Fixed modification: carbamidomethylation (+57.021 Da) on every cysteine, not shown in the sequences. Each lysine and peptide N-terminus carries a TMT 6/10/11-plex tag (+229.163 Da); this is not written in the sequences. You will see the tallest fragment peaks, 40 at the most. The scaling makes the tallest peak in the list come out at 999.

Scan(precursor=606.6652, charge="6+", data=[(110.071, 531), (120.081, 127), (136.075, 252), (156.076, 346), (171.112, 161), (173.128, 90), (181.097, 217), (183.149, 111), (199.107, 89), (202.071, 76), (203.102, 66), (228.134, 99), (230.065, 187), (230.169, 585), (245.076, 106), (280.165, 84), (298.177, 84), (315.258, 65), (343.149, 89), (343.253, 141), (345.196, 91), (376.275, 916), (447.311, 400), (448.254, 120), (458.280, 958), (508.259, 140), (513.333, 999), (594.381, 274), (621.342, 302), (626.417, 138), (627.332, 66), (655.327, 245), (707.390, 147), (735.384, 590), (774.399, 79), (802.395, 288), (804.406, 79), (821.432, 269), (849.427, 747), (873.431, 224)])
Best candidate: LDYNNIPTVVFSHPPIGTVGLTEDEAIHK
Chance of being right: 90%
PTMs: only the fixed ones; Precursor mass error: +0.7 ppm; Share of listed intensity explained: 72%; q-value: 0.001; Protein: Glutathione reductase, mitochondrial (GSR, P00390); Organism: Homo sapiens; Measured neutral mass: 3633.948 Da
Fragment annotation: 376.275 y(1)+; 513.333 y(2)+; 626.417 y(3)+; 343.253 b(1)+; 458.280 b(2)+; 621.342 b(3)+; 735.384 b(4)+; 849.427 b(5)+; 315.258 a(1)+; 707.390 a(4)+; 821.432 a(5)+; 171.112 IG internal; 181.097 PT-H2O internal; 199.107 PT internal; 228.134 NI internal; 245.076 ED internal; 280.165 PTV-H2O internal; 298.177 PTV internal; 110.071 H immonium; 120.081 F immonium; 136.075 Y immonium; 230.169 whole tag

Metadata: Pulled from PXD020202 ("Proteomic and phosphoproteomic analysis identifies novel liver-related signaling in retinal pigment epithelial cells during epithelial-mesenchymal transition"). The sample derives from Homo sapiens. Sample conditions: strain: hiPSC-derived retinal pigment epithelium (from IMR-90 fibroblast iPSCs); material: cells. The protein sample was treated with trypsin for digestion. The measurements were made on Q Exactive. The software merged each recognised isotope cluster into one peak at charge 1.